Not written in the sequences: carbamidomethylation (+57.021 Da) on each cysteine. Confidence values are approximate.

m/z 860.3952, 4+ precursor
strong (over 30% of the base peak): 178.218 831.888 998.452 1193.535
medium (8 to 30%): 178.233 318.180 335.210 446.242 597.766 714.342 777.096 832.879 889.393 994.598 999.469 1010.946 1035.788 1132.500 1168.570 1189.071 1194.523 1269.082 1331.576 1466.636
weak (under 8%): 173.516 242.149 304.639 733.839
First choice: FGIQPCSICLGDAK(+114.04)DPVCLPCDHVHCLR
Assignment confidence: 0.60
Observed mass: 3437.552 Da
Peak identities: 831.888 -> y13++; 998.452 -> y24+++; 1193.535 -> y9; 446.242 -> b4; 1331.576 -> b12-NH3; 1466.636 -> y11; 318.180 -> b3; 889.393 -> y14++; 733.839 -> y11++; 242.149 -> IQ internal

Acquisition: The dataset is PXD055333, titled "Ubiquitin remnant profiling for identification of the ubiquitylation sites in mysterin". The biological material was derived from Homo sapiens. Experimental condition: strain: HEK293T; material: cells; genotype: mysterin RZ finger mutant (H4509A) overexpression; extract: K-ε-GG ubiquitin remnant peptide enrichment. Peptides were generated by digestion with trypsin. Spectra from Orbitrap Fusion Lumos, fragmentation method HCD.